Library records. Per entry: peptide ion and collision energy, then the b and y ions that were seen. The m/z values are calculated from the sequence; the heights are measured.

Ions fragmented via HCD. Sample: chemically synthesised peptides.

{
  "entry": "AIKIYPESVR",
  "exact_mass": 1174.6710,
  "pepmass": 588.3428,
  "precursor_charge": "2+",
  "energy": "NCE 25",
  "data": {"175.12": [2, "y1"],"185.13": [6, "b2"],"274.19": [1, "y2"],"294.16": [1, "y5++"],"313.22": [12, "b3"],"361.22": [3, "y3"],"375.69": [1, "y6++"],"426.31": [37, "b4"],"490.26": [1, "y4"],"496.28": [100, "y8++"],"552.82": [7, "y9++"],"587.31": [49, "y5"],"589.37": [16, "b5"],"686.42": [1, "b6"],"750.38": [80, "y6"],"815.47": [1, "b7"],"863.46": [61, "y7"],"902.50": [1, "b8"],"991.56": [16, "y8"],"1001.57": [1, "b9"]}
}

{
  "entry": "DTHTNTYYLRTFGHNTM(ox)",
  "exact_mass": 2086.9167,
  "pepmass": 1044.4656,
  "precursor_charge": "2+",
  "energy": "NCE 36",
  "data": {"166.05": [15, "y1"],"217.08": [7, "b2"],"267.10": [19, "y2"],"354.14": [100, "b3"],"381.14": [6, "y3"],"455.19": [48, "b4"],"518.20": [8, "y4"],"555.25": [4, "b9++"],"569.23": [15, "b5"],"575.22": [5, "y5"],"670.28": [14, "b6"],"785.87": [6, "b13++"],"833.34": [7, "b7"],"854.40": [9, "b14++"],"911.42": [6, "b15++"],"979.44": [5, "y8"],"996.41": [6, "b8"]}
}

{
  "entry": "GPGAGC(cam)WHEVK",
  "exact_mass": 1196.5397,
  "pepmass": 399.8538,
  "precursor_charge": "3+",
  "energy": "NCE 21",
  "data": {"147.11": [7, "y1"],"155.08": [11, "b2"],"212.10": [2, "b3"],"246.18": [5, "y2"],"283.14": [4, "b4"],"458.21": [22, "y7++"],"493.73": [8, "y8++"],"522.24": [100, "y9++"],"570.77": [3, "y10++"],"915.41": [4, "y7"]}
}

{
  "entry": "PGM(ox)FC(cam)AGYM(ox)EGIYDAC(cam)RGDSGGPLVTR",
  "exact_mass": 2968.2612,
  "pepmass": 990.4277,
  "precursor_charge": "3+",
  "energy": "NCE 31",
  "data": {"155.08": [27, "b2"],"175.12": [19, "y1"],"302.12": [97, "b3"],"449.19": [30, "b4"],"609.22": [17, "b5"],"637.82": [5, "y12++"],"673.34": [100, "y13++"],"680.25": [22, "b6"],"730.85": [19, "y14++"],"786.45": [61, "y8"],"812.38": [36, "y15++"],"897.43": [53, "y17++"],"901.47": [6, "y9"],"961.95": [32, "y18++"],"1035.47": [46, "y19++"],"1117.00": [21, "y20++"],"1145.52": [73, "y21++"],"1181.03": [60, "y22++"],"1261.05": [37, "y23++"],"1334.58": [26, "y24++"],"1345.66": [9, "y13"]}
}

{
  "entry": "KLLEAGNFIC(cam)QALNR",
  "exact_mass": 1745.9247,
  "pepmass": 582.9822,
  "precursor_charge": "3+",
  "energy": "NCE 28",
  "data": {"175.12": [5, "y1"],"242.19": [1, "b2"],"289.16": [9, "y2"],"301.17": [1, "y5++"],"355.27": [3, "b3"],"363.71": [2, "b7++"],"381.19": [24, "y6++"],"402.25": [20, "y3"],"437.25": [12, "b8++"],"437.73": [8, "y7++"],"473.28": [28, "y4"],"484.31": [4, "b4"],"493.79": [2, "b9++"],"511.27": [1, "y8++"],"555.35": [3, "b5"],"573.80": [2, "b10++"],"601.34": [35, "y5"],"612.37": [3, "b6"],"632.32": [2, "y11++"],"637.83": [1, "b11++"],"673.35": [3, "b12++"],"726.41": [28, "b7"],"753.38": [1, "y13++"],"761.37": [100, "y6"],"873.48": [55, "b8"],"986.57": [15, "b9"],"1021.52": [1, "y8"],"1146.60": [2, "b10"]}
}

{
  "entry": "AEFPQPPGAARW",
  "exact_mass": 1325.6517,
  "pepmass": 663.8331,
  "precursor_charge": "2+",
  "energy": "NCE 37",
  "data": {"201.09": [21, "b2"],"205.10": [3, "y1"],"329.18": [12, "y6++"],"348.16": [2, "b3"],"377.70": [28, "y7++"],"432.24": [2, "y3"],"445.21": [1, "b4"],"490.26": [2, "y9++"],"503.27": [1, "y4"],"560.29": [6, "y5"],"657.35": [27, "y6"],"754.40": [100, "y7"],"882.46": [8, "y8"],"979.51": [32, "y9"],"1126.58": [3, "y10"]}
}

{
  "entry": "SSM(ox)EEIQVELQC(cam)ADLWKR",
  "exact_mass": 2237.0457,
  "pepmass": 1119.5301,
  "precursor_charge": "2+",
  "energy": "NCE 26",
  "data": {"175.12": [44, "y1"],"489.29": [25, "y3"],"580.19": [58, "b5"],"602.38": [42, "y4"],"693.28": [30, "b6"],"948.47": [44, "y7"],"1032.47": [25, "b17++"],"1049.45": [27, "b9"],"1076.53": [55, "y8"],"1162.53": [28, "b10"],"1189.61": [66, "y9"],"1318.66": [100, "y10"],"1417.73": [60, "y11"],"1545.78": [94, "y12"],"1658.87": [37, "y13"]}
}

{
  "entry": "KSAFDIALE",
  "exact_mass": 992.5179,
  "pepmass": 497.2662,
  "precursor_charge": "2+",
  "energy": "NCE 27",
  "data": {"148.06": [79, "y1"],"216.13": [1, "b2"],"261.14": [54, "y2"],"287.17": [2, "b3"],"331.68": [3, "b6++"],"332.18": [4, "y3"],"367.20": [11, "b7++"],"423.74": [1, "b8++"],"434.24": [2, "b4"],"445.27": [1, "y4"],"549.27": [8, "b5"],"560.29": [1, "y5"],"662.35": [23, "b6"],"733.39": [100, "b7"],"846.47": [42, "b8"]}
}

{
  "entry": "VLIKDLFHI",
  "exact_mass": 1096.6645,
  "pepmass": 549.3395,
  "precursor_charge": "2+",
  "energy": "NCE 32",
  "data": {"132.10": [4, "y1"],"213.16": [87, "b2"],"269.16": [72, "y2"],"326.24": [3, "b3"],"386.72": [24, "y6++"],"416.23": [16, "y3"],"443.26": [41, "y7++"],"483.79": [26, "b8++"],"499.81": [35, "y8++"],"529.31": [11, "y4"],"569.37": [11, "b5"],"644.34": [50, "y5"],"682.45": [13, "b6"],"772.44": [100, "y6"],"829.52": [39, "b7"],"885.52": [87, "y7"],"966.58": [6, "b8"],"998.60": [12, "y8"]}
}

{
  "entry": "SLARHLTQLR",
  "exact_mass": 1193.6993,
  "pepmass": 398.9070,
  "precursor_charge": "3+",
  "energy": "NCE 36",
  "data": {"175.12": [56, "y1"],"201.12": [14, "b2"],"283.16": [8, "b5++"],"288.20": [14, "y2"],"384.23": [16, "y6++"],"390.23": [2, "b7++"],"416.26": [30, "y3"],"428.26": [51, "b4"],"454.26": [7, "b8++"],"462.28": [7, "y7++"],"497.80": [100, "y8++"],"517.31": [94, "y4"],"554.34": [22, "y9++"],"565.32": [38, "b5"],"630.39": [34, "y5"],"767.45": [29, "y6"]}
}

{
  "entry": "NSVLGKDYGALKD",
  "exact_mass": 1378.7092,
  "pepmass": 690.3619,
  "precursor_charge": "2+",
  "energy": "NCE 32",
  "data": {"134.04": [1, "y1"],"202.08": [68, "b2"],"262.14": [81, "y2"],"301.15": [100, "b3"],"375.22": [16, "y3"],"414.23": [18, "b4"],"446.26": [5, "y4"],"455.24": [3, "y8++"],"467.74": [1, "b9++"],"471.26": [3, "b5"],"483.75": [5, "y9++"],"503.28": [15, "y5"],"540.29": [18, "y10++"],"589.82": [19, "y11++"],"599.35": [4, "b6"],"623.84": [3, "b12++"],"633.34": [19, "y12++"],"666.35": [29, "y6"],"714.38": [15, "b7"],"781.37": [17, "y7"],"877.44": [4, "b8"],"909.47": [11, "y8"],"934.46": [6, "b9"],"966.49": [85, "y9"],"1005.50": [22, "b10"],"1079.57": [70, "y10"],"1118.58": [22, "b11"],"1178.64": [13, "y11"],"1265.67": [2, "y12"]}
}